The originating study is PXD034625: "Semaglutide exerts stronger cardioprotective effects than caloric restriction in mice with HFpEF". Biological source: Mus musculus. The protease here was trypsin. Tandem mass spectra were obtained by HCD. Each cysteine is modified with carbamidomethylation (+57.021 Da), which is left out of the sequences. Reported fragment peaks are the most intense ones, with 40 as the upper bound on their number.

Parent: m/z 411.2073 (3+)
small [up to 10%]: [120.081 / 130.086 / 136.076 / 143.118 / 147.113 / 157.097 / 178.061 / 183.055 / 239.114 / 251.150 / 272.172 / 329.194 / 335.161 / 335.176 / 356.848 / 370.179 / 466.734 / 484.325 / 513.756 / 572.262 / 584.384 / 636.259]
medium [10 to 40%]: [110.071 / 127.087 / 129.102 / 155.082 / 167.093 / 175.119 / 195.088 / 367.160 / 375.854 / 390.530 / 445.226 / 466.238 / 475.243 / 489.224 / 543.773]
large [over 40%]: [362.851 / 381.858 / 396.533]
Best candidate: no peptide assigned
Observed mass: 1230.600 Da